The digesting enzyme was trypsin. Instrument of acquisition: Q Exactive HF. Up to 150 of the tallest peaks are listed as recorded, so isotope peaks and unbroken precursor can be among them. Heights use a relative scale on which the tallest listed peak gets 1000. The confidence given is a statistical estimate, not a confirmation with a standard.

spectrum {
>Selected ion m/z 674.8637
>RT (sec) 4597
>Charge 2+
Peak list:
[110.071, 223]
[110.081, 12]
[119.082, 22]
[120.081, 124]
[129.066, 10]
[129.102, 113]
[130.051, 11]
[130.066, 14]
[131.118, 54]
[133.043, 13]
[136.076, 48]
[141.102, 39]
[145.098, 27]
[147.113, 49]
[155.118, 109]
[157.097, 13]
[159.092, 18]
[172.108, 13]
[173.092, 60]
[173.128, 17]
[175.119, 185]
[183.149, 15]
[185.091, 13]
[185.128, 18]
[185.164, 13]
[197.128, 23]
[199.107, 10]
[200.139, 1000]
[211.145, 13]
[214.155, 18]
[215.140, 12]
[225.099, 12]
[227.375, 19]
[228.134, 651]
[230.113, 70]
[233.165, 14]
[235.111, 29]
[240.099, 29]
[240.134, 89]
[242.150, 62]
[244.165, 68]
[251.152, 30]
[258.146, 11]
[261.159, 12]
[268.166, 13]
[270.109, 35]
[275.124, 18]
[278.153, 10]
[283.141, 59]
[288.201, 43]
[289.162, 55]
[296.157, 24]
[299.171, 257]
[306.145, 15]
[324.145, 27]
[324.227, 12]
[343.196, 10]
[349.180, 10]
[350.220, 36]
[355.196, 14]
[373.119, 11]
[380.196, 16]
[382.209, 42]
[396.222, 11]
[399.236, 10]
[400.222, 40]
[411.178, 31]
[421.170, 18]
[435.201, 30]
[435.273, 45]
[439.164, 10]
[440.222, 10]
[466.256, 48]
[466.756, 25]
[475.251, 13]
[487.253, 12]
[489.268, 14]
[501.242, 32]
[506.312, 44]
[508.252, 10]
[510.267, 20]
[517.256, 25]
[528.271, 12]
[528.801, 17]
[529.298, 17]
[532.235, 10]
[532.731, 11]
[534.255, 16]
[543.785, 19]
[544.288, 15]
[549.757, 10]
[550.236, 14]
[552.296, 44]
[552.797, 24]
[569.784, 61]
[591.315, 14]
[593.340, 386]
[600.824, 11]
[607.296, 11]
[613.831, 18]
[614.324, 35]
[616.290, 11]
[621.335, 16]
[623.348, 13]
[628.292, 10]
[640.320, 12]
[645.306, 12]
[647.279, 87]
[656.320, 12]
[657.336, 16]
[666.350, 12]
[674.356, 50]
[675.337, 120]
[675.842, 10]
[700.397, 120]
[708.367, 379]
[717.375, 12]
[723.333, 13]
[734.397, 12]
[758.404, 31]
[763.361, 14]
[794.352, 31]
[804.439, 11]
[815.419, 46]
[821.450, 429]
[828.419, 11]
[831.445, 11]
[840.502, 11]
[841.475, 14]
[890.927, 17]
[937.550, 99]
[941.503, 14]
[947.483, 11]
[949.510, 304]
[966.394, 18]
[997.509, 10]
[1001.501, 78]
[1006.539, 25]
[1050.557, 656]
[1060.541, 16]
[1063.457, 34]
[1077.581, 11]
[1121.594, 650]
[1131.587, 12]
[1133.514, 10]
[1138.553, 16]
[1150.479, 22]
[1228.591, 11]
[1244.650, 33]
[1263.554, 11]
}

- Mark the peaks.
  175.119 y1 +R | 288.201 y2 +I | 435.273 y3 +F | 506.312 y4 +A | 593.340 y5 +S | 708.367 y6 +D | 821.450 y7 +L | 949.510 y8 +Q | 1050.557 y9 +T | 1121.594 y10 +A | 228.134 b2 +NL | 299.171 b3 +A | 400.222 b4 +T | 466.256 y8-H2O^2 | 552.296 y10-H2O^2 | 382.209 b4-H2O | 510.267 b5-H2O | 623.348 b6-H2O | 200.139 a2 | 666.350 precursor-NH3^2 | 145.098 int(AT-CO) | 173.092 int(AT) | 185.128 int(LA) | 230.113 int(TQ) | 233.165 int(FI-CO) | 261.159 int(FI) | 306.145 int(SAF) | 343.196 int(TQL) | 421.170 int(DSAF) | 120.081 F immonium | 466.756 y8-H2O^2+i | 552.797 y10-H2O^2+i

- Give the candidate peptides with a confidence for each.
  NLATQLDSAFIR
Confidence: 99%
Probable second peptide in the scan: IQLEHHISPGDFPDC(cam)QK [z=3] - 147.113 y1 | 242.150 b2 | 435.201 y3 | 621.335 b5 | 647.279 y5 | 794.352 y6 | 966.394 y8 | 1063.457 y9 | 1150.479 y10